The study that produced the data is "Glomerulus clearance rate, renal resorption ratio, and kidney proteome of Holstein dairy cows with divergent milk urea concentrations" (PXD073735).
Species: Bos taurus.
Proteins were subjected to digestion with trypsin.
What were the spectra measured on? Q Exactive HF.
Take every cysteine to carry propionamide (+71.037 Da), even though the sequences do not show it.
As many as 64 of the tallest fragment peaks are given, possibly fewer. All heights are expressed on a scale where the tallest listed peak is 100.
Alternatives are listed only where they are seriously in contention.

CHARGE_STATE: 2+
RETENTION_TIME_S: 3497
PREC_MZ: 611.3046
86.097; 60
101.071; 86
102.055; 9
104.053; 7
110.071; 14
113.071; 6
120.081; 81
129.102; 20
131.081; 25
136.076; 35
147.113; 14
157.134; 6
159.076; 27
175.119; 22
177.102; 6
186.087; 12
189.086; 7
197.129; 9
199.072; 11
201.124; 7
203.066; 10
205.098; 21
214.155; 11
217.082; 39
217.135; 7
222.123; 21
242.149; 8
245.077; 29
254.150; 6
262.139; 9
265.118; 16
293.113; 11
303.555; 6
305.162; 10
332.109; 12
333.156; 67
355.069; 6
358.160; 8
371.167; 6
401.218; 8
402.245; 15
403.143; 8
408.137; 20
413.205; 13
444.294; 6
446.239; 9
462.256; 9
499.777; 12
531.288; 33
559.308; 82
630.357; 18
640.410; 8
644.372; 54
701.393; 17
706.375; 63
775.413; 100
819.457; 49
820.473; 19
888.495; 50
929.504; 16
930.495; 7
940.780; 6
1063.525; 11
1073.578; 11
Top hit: ASN[Deamidated]EIFPSLDK
Posterior probability: 0.99
PTMs: deamidation on N3 | Chemical formula: C54H84N12O20 | Precursor mass error: +1.8 ppm | Matched intensity: 36% | Protein: Mitochondrial amidoxime reducing component 2 (MTARC2, Q1LZH1) | Location: 190-200 | Measured neutral mass: 1220.595 Da
Identified fragments: y1 at 147.11, y2 at 262.14, y4 at 462.26, y5 at 559.31, y6 at 706.38, y7 at 819.46, y9 at 1063.53, b2 at 159.08, b4 at 403.14, y1-H2O at 129.10, y8-H2O at 930.50, a2 at 131.08, SN[Deamidated]E internal at 332.11, N[Deamidated]EI internal at 358.16, PSLD internal at 413.21, L/I immonium at 86.10, E immonium at 102.06, F immonium at 120.08